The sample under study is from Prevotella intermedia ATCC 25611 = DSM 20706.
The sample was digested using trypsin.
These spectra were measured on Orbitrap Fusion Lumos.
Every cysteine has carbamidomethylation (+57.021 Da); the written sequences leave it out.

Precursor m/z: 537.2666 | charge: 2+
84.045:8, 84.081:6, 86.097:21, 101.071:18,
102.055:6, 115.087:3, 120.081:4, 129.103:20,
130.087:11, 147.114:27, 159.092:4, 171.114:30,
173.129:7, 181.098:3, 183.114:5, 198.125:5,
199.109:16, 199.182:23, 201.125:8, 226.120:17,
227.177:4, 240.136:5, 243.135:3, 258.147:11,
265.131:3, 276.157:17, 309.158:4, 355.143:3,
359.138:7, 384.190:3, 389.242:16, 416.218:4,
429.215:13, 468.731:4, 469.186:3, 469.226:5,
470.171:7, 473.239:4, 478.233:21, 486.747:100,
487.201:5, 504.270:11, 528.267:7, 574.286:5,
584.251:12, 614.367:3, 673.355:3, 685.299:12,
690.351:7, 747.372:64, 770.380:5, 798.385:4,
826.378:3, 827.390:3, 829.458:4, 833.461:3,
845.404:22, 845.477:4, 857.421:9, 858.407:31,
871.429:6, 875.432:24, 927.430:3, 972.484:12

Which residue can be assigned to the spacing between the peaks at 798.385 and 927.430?
Peak-to-peak difference 129.045; matches glutamate (E), residue mass 129.043.

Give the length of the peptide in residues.
The peptide is 9 residues long.

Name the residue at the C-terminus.
Lysine, written K.

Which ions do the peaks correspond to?
y1 147.114, y2 276.157, y3 389.242, y4 504.270, y5 690.351, y6 747.372, y7 875.432, y8 972.484, y8^2 486.747, b2 199.109, b4 384.190, b6 685.299, b7 798.385, b8 927.430, y1-H2O 129.103, y1-NH3 130.087, y2-H2O 258.147, y7-H2O 857.421, y7-NH3 858.407, y7-H2O^2 429.215, y8-NH3^2 478.233, b2-H2O 181.098, b3-H2O 309.158, a2 171.114, p-H2O^2 528.267, internal-PQ-CO 198.125, internal-PQ 226.120, internal-IE 243.135, internal-GWD 359.138, internal-PQGW 469.226, internal-QGWD 487.201, internal-PQGWD 584.251, immonium E-H2O 84.045, immonium K-NH3 84.081, immonium L/I 86.097, immonium Q 101.071, immonium E 102.055, immonium W 159.092

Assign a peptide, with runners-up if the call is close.
TPQGWDIEK
Conf.: 99%
Probable co-eluting peptide: LIGDVTGPDGK/2 at m/z 536.29, with b2 227.177, y4 416.218, y5 473.239, y6 574.286, y7 673.355, y9 845.404